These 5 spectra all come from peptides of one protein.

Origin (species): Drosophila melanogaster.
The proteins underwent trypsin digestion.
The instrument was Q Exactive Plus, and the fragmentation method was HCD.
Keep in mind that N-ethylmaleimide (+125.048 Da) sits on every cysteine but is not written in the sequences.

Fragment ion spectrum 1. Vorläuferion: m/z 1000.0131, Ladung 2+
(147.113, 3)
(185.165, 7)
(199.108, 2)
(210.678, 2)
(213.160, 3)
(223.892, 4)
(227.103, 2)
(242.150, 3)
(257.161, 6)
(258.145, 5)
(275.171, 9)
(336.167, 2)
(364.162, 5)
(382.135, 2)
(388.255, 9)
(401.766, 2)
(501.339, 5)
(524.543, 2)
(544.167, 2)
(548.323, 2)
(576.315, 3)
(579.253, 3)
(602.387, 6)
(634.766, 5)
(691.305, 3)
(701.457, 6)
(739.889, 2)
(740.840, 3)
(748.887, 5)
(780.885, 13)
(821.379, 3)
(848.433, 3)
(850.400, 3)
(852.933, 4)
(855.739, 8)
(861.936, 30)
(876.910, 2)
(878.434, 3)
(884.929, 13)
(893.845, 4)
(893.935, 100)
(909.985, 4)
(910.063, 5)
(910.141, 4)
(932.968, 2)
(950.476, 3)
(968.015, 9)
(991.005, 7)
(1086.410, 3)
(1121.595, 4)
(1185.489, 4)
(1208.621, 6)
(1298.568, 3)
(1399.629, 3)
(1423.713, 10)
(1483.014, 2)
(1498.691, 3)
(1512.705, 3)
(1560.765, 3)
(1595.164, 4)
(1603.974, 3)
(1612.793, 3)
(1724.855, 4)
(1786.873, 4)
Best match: VIPEHSQSGTM(ox)DVTLLQK - very high
Interpreted peaks: 147.113 (y1); 185.165 (a2); 199.108 (int. PE-CO); 213.160 (b2); 227.103 (int. PE); 242.150 (int. LQ); 257.161 (y2-H2O); 258.145 (y2-NH3); 275.171 (y2); 364.162 (int. PEH); 388.255 (y3); 501.339 (y4); 548.323 (a5); 576.315 (b5); 579.253 (int. PEHSQ); 602.387 (y5); 701.457 (y6); 740.840 (b14-H2O²⁺); 748.887 (y14-CH4SO²⁺); 780.885 (y14²⁺); 861.936 (y16-CH4SO²⁺); 878.434 (b8); 884.929 (y16-H2O²⁺); 893.935 (y16²⁺); 950.476 (y17²⁺); 968.015 (prec-CH4SO²⁺); 991.005 (prec-H2O²⁺); 1121.595 (y10); 1208.621 (y11); 1298.568 (b12); 1423.713 (y13); 1498.691 (b14); 1560.765 (y14); 1724.855 (b16); 1786.873 (y16)

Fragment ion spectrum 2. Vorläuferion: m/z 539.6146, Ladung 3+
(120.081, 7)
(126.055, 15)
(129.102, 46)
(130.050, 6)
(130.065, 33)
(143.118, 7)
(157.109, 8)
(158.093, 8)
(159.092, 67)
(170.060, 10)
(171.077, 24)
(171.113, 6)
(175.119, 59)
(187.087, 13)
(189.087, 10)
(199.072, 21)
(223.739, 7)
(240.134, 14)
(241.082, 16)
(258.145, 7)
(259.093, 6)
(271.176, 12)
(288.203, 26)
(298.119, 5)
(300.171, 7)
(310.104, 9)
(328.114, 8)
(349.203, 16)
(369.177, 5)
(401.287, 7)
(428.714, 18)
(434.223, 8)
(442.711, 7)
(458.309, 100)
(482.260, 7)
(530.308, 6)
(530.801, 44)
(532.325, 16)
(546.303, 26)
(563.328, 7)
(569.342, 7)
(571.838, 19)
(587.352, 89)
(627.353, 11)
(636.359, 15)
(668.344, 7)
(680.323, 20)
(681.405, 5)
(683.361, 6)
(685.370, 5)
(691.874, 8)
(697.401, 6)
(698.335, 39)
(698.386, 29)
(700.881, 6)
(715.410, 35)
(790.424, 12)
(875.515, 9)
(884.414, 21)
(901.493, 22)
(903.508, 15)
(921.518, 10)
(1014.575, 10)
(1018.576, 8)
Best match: ESEEKLWQEGILR - very high
Interpreted peaks: 143.118 (int. GI-CO); 157.109 (y1-H2O); 158.093 (y1-NH3); 159.092 (imm W); 171.113 (int. GI); 175.119 (y1); 189.087 (a2); 199.072 (b2-H2O); 240.134 (int. EK-H2O); 241.082 (int. EE-H2O); 258.145 (int. EK); 259.093 (int. EE); 271.176 (y2-NH3); 288.203 (y2); 300.171 (int. LW); 328.114 (b3-H2O); 349.203 (y6-H2O²⁺); 401.287 (y3); 442.711 (b7-H2O²⁺); 458.309 (y4); 563.328 (y9-NH3²⁺); 569.342 (y5-H2O); 571.838 (y9²⁺); 587.352 (y5); 627.353 (y10-H2O²⁺); 636.359 (y10²⁺); 691.874 (y11-H2O²⁺); 697.401 (y6-H2O); 698.335 (b6-H2O); 698.386 (y6-NH3); 700.881 (y11²⁺); 715.410 (y6); 884.414 (b7-H2O); 901.493 (y7); 1014.575 (y8)
Probable co-eluting peptide: RFLEPFLR (2+), giving 532.325 (y4); 546.303 (b4); 790.424 (b6); 903.508 (b7); 921.518 (y7)

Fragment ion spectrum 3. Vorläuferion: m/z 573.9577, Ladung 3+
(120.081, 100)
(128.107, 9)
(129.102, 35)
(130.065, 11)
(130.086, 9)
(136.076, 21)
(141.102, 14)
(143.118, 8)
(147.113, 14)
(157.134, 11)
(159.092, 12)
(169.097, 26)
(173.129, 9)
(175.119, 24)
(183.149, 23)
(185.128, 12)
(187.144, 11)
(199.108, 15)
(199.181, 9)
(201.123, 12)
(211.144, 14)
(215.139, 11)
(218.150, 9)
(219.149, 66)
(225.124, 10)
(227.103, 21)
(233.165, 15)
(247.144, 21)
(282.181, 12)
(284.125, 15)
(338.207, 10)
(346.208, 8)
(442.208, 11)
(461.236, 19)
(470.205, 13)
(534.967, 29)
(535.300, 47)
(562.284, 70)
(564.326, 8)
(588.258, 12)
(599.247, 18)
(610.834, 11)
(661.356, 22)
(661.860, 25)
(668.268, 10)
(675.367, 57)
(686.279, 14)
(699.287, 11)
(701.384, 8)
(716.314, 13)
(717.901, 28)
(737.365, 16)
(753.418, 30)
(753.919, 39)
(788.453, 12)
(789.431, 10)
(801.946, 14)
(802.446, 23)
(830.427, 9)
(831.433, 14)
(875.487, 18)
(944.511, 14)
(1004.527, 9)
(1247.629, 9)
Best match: FVPEGWESLLTDQAK - very high
Interpreted peaks: 120.081 (imm F); 129.102 (y1-H2O); 130.086 (y1-NH3); 147.113 (y1); 159.092 (imm W); 201.123 (y2-NH3); 218.150 (y2); 219.149 (a2); 247.144 (b2); 284.125 (int. PEG); 346.208 (y3); 461.236 (y4); 470.205 (int. PEGW); 562.284 (y5); 599.247 (int. PEGWE); 675.367 (y6); 686.279 (int. PEGWES); 737.365 (y13²⁺); 788.453 (y7); 875.487 (y8); 1004.527 (y9); 1247.629 (y11)

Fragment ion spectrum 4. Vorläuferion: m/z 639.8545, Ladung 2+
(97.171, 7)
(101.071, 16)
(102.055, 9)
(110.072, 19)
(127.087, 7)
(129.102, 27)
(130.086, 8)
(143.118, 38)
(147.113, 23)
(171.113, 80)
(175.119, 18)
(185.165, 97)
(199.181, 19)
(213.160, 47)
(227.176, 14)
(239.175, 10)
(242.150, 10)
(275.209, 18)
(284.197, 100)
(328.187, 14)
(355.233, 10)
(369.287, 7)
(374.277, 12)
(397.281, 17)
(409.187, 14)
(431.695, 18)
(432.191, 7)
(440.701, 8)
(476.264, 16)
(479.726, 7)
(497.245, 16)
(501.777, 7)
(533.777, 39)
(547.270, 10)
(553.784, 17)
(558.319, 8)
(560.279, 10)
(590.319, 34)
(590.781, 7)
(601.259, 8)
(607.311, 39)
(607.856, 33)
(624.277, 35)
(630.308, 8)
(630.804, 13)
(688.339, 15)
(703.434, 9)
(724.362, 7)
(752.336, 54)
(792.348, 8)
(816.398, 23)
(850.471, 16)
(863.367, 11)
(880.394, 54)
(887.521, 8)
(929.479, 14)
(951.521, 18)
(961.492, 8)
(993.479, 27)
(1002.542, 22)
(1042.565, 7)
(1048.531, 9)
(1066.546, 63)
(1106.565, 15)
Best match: VLDTM(ox)SEIVKK - very high
Interpreted peaks: 102.055 (imm E); 129.102 (y1-H2O); 130.086 (y1-NH3); 147.113 (y1); 185.165 (a2); 213.160 (b2); 275.209 (y2); 328.187 (b3); 374.277 (y3); 476.264 (y8²⁺); 501.777 (y9-CH4SO²⁺); 533.777 (y9²⁺); 558.319 (y10-CH4SO²⁺); 590.319 (y10²⁺); 607.856 (prec-CH4SO²⁺); 703.434 (y6); 792.348 (b7); 850.471 (y7); 887.521 (y8-CH4SO); 951.521 (y8); 1002.542 (y9-CH4SO); 1048.531 (y9-H2O); 1066.546 (y9)
Probable co-eluting peptide: AVLLQQSQSM(ox)R (2+), giving 171.113 (b2); 175.119 (y1); 284.197 (b3); 397.281 (b4); 409.187 (y3); 624.277 (y5); 752.336 (y6); 880.394 (y7); 993.479 (y8); 1106.565 (y9)

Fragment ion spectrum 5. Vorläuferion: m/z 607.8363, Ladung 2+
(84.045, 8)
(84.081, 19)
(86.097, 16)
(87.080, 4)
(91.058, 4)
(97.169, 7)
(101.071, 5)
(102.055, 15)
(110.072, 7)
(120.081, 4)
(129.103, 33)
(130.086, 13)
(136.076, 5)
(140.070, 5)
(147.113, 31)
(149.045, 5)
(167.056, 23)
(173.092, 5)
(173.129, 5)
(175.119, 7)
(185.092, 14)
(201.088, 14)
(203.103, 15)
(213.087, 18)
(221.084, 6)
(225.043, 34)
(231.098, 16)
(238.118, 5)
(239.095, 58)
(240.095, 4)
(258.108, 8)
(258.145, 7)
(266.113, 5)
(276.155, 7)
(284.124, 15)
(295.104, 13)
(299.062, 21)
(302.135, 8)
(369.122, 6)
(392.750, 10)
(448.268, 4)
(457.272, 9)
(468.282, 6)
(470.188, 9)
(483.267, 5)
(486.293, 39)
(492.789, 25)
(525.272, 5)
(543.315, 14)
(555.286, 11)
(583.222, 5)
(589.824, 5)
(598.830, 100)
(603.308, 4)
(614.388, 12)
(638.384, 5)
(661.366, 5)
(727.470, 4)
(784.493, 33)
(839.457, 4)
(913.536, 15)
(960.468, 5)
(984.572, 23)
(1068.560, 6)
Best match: ETAEGLKPLEK - very high
Interpreted peaks: 84.045 (imm E-H2O); 84.081 (imm K-NH3); 86.097 (imm L/I); 102.055 (a1); 129.103 (y1-H2O); 130.086 (y1-NH3); 147.113 (y1); 173.092 (int. TA); 201.088 (int. AE); 203.103 (a2); 213.087 (b2-H2O); 231.098 (b2); 258.108 (int. AEG); 258.145 (y2-H2O); 276.155 (y2); 284.124 (b3-H2O); 302.135 (b3); 392.750 (y7²⁺); 448.268 (y8-H2O²⁺); 457.272 (y8²⁺); 468.282 (y4-H2O); 470.188 (b5-H2O); 486.293 (y4); 492.789 (y9²⁺); 543.315 (y10²⁺); 598.830 (prec-H2O²⁺); 614.388 (y5); 727.470 (y6); 784.493 (y7); 913.536 (y8); 984.572 (y9); 1068.560 (b10)

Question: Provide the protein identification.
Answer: Pyridoxal-dependent decarboxylase domain-containing protein 1 (Dmel\CG1486, Q9VRG8).

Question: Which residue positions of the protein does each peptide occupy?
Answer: VIPEHSQSGTMDVTLLQK (237-254), ETAEGLKPLEK (468-478), FVPEGWESLLTDQAK (586-600), VLDTMSEIVKK (664-674), ESEEKLWQEGILR (686-698).

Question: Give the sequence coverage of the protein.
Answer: The covered part amounts to 68 of 852 residues (8%).